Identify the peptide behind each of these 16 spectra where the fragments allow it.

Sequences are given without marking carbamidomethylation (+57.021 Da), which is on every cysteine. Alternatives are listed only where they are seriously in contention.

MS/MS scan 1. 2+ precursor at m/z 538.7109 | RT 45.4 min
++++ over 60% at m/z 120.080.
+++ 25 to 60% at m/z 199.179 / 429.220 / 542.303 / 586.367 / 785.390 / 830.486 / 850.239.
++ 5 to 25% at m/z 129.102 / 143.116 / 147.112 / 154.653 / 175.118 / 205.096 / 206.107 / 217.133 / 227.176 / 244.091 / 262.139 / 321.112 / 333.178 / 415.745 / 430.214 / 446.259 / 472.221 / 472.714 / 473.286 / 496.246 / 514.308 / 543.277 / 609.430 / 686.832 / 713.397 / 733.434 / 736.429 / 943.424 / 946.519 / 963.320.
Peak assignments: none
Interpretation: none found

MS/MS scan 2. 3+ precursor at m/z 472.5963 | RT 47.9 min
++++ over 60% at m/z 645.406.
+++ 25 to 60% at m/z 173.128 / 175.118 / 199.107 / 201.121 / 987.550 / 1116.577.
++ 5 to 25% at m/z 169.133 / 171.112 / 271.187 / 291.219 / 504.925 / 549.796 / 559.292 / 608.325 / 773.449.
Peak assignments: y1 (175.118) | y6 (773.449) | y8 (987.550) | y9 (1116.577) | y10(2+) (608.325) | b2 (201.121) | y9-H2O(2+) (549.796) | a2 (173.128)
Interpretation: VTVEDVEDILKR (0.90)
Error: +0.2 ppm | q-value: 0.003 | Order not fixed by the main ion series: V1-T2, D5-V6, E7-K11

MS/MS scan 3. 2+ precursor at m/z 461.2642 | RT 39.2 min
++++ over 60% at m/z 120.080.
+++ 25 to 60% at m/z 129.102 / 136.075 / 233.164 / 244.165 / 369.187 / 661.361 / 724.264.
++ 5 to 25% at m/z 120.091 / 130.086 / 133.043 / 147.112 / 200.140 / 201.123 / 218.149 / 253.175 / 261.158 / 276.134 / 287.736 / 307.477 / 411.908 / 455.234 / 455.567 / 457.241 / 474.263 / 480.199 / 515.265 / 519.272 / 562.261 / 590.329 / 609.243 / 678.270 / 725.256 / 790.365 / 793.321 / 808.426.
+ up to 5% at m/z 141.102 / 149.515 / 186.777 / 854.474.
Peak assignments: y1 (147.112) | y2 (244.165) | y5 (590.329) | y6 (661.361) | y7 (808.426) | b2 (261.158) | y1-H2O (129.102) | y1-NH3 (130.086) | a2 (233.164) | internal FQ (276.134) | imm. F (120.080)
Interpretation: LFAAFQPK (0.90)
Error: +2.0 ppm | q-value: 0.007 | Order not fixed by the main ion series: A4-Q6

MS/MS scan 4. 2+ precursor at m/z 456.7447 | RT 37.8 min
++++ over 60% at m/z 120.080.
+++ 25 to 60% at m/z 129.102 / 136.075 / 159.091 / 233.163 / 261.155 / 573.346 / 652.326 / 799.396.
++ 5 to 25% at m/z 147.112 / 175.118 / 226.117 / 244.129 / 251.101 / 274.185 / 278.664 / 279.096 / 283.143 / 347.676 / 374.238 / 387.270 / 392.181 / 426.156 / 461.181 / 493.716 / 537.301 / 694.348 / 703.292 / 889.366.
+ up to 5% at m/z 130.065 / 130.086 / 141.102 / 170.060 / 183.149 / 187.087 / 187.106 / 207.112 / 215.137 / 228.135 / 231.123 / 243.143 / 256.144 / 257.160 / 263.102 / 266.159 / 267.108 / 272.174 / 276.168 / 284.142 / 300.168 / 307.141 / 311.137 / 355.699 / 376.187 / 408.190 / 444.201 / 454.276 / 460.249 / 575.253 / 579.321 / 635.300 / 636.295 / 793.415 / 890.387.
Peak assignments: y1 (147.112) | y3 (374.238) | y4 (537.301) | y6 (799.396) | b2 (261.155) | b3 (376.187) | b5 (652.326) | y1-H2O (129.102) | y1-NH3 (130.086) | y2-H2O (243.143) | y2-NH3 (244.129) | y5-NH3 (635.300) | a2 (233.163) | internal LN (228.135) | internal DY-CO (251.101) | internal FD (263.102) | internal DY (279.096) | internal DYL (392.181) | imm. F (120.080) | imm. Y (136.075)
Interpretation: LFDYLNK (0.90)
Error: -0.5 ppm | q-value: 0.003 | Order not fixed by the main ion series: none

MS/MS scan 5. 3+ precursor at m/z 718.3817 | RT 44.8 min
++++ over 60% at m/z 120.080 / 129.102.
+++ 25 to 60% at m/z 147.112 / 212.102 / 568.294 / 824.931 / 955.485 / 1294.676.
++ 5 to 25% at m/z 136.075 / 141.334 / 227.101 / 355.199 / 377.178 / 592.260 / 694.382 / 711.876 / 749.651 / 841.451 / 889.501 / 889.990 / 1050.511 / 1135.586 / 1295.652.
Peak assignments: y1 (147.112) | y6 (694.382) | y7 (841.451) | y8 (955.485) | y11 (1294.676) | y12(2+) (711.876) | y14(2+) (824.931) | b4 (377.178) | y1-H2O (129.102) | b3-H2O (212.102) | b12-NH3 (1295.652) | internal PE (227.101) | internal KPE (355.199) | imm. F (120.080)
Interpretation: GTAFKPEKPELNFTEGFIK (0.90)
Error: +1.3 ppm | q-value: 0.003 | Order not fixed by the main ion series: G1-F4, P6-E7, P9-L11, T14-I18

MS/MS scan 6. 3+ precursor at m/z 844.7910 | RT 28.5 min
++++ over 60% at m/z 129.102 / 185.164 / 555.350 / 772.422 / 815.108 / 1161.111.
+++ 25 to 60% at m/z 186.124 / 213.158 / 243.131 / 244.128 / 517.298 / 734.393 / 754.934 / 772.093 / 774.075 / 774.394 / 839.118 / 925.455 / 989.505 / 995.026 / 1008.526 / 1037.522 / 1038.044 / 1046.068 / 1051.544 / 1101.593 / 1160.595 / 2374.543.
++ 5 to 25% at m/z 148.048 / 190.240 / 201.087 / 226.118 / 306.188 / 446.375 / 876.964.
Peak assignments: none
Interpretation: none found

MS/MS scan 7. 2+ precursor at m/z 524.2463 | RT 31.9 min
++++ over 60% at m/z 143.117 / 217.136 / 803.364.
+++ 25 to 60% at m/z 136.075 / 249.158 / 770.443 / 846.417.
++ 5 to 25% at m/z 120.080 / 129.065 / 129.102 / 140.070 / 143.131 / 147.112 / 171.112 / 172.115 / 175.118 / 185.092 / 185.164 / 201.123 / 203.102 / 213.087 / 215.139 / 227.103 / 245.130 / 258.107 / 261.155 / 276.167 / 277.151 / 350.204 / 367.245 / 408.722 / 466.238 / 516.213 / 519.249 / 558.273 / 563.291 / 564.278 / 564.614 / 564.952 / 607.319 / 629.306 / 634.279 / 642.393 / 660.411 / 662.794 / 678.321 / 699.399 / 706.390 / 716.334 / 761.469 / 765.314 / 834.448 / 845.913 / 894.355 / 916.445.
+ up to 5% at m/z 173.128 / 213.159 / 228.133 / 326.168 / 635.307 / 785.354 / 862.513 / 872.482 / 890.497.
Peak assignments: y1 (175.118) | y4 (466.238) | y5 (629.306) | y6 (716.334) | y7 (803.364) | y8 (916.445) | b2 (245.130) | y7-H2O (785.354) | a2 (217.136) | imm. F (120.080) | imm. Y (136.075)
Interpretation: MLSSYGFSR (0.90)
Error: -7.1 ppm | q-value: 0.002 | Order not fixed by the main ion series: G6-S8

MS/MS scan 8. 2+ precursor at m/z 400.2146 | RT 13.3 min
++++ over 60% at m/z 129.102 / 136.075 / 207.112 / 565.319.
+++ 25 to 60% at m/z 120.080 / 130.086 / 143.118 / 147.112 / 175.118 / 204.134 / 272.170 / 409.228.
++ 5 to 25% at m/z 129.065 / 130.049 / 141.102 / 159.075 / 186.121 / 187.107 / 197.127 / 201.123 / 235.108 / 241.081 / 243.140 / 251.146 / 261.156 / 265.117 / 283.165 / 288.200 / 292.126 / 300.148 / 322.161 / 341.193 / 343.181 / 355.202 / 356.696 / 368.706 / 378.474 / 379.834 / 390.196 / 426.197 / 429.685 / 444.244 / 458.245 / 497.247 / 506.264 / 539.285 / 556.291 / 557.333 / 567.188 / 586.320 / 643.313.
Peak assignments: y1 (175.118) | y2 (272.170) | y3 (409.228) | y5 (565.319) | y5(2+) (283.165) | y6(2+) (356.696) | b2 (235.108) | b3 (292.126) | a2 (207.112) | imm. F (120.080)
Interpretation: SFGVHPR (0.80)

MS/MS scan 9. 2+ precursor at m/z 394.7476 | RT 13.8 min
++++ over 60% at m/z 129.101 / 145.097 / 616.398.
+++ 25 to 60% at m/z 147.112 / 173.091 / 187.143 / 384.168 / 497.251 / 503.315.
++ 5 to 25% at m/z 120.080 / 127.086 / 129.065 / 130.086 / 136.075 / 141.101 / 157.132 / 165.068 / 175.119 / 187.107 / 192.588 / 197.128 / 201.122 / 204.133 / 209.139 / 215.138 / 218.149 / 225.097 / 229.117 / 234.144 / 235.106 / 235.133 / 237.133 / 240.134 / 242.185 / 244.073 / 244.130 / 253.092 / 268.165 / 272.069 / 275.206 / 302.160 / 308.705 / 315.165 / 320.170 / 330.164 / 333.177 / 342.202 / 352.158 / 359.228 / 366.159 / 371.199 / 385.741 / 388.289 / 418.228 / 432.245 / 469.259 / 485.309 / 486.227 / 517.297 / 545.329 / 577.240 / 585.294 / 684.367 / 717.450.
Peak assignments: y1 (147.112) | y2 (275.206) | y3 (388.289) | y4 (503.315) | y5 (616.398) | y5(2+) (308.705) | y6 (717.450) | y6(2+) (359.228) | b2 (173.091) | y1-H2O (129.101) | y1-NH3 (130.086) | y4-H2O (485.309) | b3-H2O (268.165) | a2 (145.097) | p-H2O(2+) (385.741) | internal TID (330.164) | internal IDL (342.202)
Interpretation: ATIDLKK (0.95)
Error: +0.4 ppm | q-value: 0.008 | Order not fixed by the main ion series: none

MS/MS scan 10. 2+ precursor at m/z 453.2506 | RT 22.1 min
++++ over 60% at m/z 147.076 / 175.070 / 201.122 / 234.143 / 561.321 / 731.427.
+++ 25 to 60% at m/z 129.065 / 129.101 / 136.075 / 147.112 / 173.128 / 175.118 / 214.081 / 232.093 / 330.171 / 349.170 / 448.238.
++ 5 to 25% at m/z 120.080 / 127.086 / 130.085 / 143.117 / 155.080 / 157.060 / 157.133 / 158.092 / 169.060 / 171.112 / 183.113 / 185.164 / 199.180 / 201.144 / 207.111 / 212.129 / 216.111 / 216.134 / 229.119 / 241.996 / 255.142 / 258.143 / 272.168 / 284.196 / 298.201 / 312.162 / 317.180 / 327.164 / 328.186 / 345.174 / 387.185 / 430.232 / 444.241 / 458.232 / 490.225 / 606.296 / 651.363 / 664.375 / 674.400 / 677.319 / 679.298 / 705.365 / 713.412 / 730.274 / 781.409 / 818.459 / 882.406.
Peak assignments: none
Interpretation: unknown

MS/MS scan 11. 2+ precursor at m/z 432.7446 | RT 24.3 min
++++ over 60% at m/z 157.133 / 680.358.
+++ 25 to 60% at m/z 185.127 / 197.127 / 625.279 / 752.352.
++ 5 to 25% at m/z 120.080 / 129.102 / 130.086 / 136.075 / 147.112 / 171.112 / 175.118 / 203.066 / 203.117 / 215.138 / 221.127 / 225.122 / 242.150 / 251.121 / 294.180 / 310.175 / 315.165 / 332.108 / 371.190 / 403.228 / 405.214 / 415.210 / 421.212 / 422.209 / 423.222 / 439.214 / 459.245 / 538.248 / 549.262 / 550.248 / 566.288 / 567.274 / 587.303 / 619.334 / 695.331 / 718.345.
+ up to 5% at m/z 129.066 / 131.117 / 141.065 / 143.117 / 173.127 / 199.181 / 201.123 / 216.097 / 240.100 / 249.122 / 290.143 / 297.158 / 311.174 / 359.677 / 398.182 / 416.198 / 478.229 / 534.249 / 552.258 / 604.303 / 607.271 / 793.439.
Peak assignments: y1 (147.112) | y2 (310.175) | y3 (439.214) | y4 (567.274) | y5 (680.358) | y6 (793.439) | b2 (185.127) | y1-H2O (129.102) | y1-NH3 (130.086) | y4-H2O (549.262) | y4-NH3 (550.248) | a2 (157.133) | internal LQE (371.190) | imm. Y (136.075)
Interpretation: AILQEYK (0.98)
Error: -0.7 ppm | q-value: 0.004 | Order not fixed by the main ion series: none

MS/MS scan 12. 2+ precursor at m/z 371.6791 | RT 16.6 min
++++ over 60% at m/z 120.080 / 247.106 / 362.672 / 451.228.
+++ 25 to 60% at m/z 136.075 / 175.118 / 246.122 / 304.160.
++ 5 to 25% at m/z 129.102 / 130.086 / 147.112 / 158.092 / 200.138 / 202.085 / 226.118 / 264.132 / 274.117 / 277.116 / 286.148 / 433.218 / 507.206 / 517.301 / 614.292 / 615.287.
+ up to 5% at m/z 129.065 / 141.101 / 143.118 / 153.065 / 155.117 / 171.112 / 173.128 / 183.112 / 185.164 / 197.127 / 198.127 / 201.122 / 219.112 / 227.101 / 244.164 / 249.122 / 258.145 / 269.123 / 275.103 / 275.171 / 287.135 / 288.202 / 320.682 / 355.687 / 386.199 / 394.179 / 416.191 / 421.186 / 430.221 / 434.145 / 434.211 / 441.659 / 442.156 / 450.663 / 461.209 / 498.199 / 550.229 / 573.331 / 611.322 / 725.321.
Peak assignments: none
Interpretation: unassigned

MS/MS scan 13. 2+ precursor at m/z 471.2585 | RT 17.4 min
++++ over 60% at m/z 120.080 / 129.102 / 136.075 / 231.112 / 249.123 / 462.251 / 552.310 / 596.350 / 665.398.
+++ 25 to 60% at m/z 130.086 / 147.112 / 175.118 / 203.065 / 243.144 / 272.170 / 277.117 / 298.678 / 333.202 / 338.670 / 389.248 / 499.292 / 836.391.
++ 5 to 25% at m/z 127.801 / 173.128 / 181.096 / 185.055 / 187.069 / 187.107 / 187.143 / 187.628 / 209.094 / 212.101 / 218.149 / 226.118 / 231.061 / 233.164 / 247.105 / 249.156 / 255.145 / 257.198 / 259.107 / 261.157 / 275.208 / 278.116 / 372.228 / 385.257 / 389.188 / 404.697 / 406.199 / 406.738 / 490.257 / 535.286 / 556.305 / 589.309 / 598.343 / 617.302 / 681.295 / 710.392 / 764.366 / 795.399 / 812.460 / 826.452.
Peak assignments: y1 (147.112) | y2 (275.208) | y3 (389.248) | y4 (552.310) | y5 (665.398) | y5(2+) (333.202) | y6 (812.460) | y6(2+) (406.738) | b2 (277.117) | b6 (795.399) | y1-H2O (129.102) | y1-NH3 (130.086) | y2-H2O (257.198) | y3-NH3 (372.228) | y4-NH3 (535.286) | b2-H2O (259.107) | a2 (249.123) | p-H2O(2+) (462.251) | internal FL-CO (233.164) | internal NK (243.144) | internal FL (261.157) | imm. F (120.080) | imm. Y (136.075)
Interpretation: EFLYNKK (0.95)
Error: +0.7 ppm | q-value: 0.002 | Order not fixed by the main ion series: none

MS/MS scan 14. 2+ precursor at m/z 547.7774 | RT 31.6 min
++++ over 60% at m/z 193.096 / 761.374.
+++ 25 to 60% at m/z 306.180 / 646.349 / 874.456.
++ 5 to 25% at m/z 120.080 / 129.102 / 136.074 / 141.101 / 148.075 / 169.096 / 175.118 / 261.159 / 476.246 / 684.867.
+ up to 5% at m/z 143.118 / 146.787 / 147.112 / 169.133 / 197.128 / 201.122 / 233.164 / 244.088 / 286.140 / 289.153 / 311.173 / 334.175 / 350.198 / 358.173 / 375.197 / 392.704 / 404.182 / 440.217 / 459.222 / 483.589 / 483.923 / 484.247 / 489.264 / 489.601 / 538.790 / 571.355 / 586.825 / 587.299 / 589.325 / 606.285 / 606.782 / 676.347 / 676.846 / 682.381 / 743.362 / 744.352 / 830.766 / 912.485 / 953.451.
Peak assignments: none
Interpretation: no reliable match

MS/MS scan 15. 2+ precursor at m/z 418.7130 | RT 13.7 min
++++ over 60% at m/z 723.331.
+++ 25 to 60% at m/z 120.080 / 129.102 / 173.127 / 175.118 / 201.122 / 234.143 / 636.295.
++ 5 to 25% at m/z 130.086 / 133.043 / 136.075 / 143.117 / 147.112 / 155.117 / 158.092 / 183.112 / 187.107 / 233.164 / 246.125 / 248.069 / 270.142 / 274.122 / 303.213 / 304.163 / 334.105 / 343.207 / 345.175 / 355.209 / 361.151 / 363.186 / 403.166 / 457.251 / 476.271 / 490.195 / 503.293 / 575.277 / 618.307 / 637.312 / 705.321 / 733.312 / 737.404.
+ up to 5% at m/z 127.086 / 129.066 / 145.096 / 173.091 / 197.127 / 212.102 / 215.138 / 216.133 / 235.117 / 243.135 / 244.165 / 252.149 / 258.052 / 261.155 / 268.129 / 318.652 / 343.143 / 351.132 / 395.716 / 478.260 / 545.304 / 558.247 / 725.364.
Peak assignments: y1 (147.112) | y2 (234.143) | y3 (363.186) | y4 (476.271) | y5 (636.295) | y5(2+) (318.652) | y6 (723.331) | b2 (201.122) | b3 (361.151) | y1-H2O (129.102) | y1-NH3 (130.086) | y2-H2O (216.133) | y3-H2O (345.175) | y6-H2O (705.321) | b2-H2O (183.112) | b3-H2O (343.143) | a2 (173.127) | internal LE-CO (215.138) | internal LE (243.135) | internal CL-CO (246.125) | internal SC (248.069) | internal CL (274.122) | internal SCLE (490.195) | imm. C(cam) (133.043)
Interpretation: LSCLESK (0.95)
Error: +0.6 ppm | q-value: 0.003 | Order not fixed by the main ion series: none

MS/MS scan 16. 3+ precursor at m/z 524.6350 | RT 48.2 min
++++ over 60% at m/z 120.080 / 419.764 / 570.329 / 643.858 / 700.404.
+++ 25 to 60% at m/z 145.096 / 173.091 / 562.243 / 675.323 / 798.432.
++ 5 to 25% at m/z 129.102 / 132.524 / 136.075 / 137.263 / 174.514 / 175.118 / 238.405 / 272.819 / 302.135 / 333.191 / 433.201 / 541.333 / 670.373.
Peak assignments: y1 (175.118) | y7(2+) (419.764) | y10(2+) (570.329) | y11(2+) (643.858) | y12(2+) (700.404) | b2 (173.091) | a2 (145.096) | internal SVD (302.135) | imm. F (120.080)
Interpretation: TAIFSVDVPTPLRR (0.90)
Error: +0.0 ppm | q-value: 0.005 | Order not fixed by the main ion series: T1-A2, S5-D7, V8-R13

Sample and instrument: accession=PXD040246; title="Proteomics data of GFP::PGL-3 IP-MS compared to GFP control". Biological source: Caenorhabditis elegans. Recorded for this sample: material: embryos; treatment: heat stress (26 °C); extract: GFP-Trap immunoprecipitation. The protease here was trypsin. Mass spectrometer Orbitrap Exploris 480, fragmentation HCD.